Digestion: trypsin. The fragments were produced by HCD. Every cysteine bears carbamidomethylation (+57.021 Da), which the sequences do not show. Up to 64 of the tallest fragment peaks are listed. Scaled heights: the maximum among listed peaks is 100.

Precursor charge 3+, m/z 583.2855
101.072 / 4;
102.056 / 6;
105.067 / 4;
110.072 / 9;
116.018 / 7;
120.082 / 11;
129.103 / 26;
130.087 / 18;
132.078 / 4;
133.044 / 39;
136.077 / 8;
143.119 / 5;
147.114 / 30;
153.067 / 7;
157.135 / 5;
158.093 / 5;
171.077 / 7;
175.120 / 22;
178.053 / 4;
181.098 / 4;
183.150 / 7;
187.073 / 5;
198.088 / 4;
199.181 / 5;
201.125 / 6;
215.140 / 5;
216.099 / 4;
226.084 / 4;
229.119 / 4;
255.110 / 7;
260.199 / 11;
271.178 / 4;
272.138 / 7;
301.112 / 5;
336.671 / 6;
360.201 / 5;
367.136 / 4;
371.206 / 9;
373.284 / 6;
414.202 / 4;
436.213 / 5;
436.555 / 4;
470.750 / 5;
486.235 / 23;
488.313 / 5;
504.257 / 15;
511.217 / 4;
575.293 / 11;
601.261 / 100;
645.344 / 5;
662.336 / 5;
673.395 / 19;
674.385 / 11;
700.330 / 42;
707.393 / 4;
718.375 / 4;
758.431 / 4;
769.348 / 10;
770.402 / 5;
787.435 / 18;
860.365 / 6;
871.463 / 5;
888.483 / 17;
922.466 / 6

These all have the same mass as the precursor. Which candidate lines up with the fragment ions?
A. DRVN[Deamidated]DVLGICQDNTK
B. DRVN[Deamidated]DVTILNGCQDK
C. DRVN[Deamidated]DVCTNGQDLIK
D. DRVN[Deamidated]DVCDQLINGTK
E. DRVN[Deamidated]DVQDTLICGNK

Choice C, DRVN[Deamidated]DVCTNGQDLIK.

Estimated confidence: 99%
What each peak is: 147.114 (y1+); 260.199 (y2+); 373.284 (y3+); 488.313 (y4+); 673.395 (y6+); 787.435 (y7+); 888.483 (y8+); 272.138 (b2+); 371.206 (b3+); 486.235 (b4+); 601.261 (b5+); 700.330 (b6+); 860.365 (b7+); 129.103 (y1-H2O+); 130.087 (y1-NH3+); 770.402 (y7-NH3+); 871.463 (y8-NH3+); 255.110 (b2-NH3+); 198.088 (int(TN-H2O)); 201.125 (int(DL-CO)); 216.099 (int(TN)); 229.119 (int(DL)); 414.202 (int(GQDL)); 101.072 (Imm-Q); 133.044 (Imm-C(cam))